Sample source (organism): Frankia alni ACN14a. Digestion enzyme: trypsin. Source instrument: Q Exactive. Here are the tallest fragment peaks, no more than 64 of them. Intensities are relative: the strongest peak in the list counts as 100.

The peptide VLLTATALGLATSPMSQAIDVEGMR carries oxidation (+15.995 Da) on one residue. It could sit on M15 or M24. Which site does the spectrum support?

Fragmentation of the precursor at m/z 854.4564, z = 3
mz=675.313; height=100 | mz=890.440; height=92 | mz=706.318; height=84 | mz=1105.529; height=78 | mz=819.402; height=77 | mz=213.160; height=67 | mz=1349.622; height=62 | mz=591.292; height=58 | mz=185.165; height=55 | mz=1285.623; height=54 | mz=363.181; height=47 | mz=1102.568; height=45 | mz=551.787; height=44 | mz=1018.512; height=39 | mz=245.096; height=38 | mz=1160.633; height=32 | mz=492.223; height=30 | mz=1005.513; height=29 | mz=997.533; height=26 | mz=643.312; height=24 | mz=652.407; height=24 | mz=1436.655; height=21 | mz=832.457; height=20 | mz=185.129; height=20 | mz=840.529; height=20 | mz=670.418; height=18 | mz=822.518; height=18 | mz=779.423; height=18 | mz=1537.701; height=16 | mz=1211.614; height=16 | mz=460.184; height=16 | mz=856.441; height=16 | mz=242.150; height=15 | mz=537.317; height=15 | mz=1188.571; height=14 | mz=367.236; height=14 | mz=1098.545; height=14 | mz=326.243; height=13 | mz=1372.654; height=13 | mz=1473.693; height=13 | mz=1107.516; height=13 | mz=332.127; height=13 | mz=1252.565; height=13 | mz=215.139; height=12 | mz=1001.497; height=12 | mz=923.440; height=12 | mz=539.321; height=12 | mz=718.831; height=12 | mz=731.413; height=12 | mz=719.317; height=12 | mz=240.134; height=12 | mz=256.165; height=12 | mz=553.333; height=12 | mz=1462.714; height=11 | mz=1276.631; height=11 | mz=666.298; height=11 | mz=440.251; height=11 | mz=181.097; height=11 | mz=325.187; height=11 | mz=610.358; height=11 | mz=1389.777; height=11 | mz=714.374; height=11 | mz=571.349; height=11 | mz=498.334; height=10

The ions y6+ at 706.318, y8+ at 890.440 and y10+ at 1105.529 fit M15 and not M24. VLLTATALGLATSPM(+15.99)SQAIDVEGMR, modified at M15.

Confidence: probable
Peak labels:
- 185.129: int AL
- 185.165: a2+
- 213.160: b2+
- 215.139: int LT
- 242.150: int ALG
- 245.096: int PM(+15.99)
- 326.243: b3+
- 332.127: int SPM(+15.99)
- 363.181: y3+
- 460.184: int PM(+15.99)SQ
- 492.223: y4+
- 498.334: b5+
- 591.292: y5+
- 643.312: y12-CH4SO++
- 652.407: b7-H2O+
- 670.418: b7+
- 675.313: y12++
- 706.318: y6+
- 718.831: y13++
- 819.402: y7+
- 890.440: y8+
- 1105.529: y10+
- 1188.571: y11-CH4SO+
- 1252.565: y11+
- 1285.623: y12-CH4SO+
- 1349.622: y12+
- 1372.654: y13-CH4SO+
- 1436.655: y13+
- 1473.693: y14-CH4SO+
- 1537.701: y14+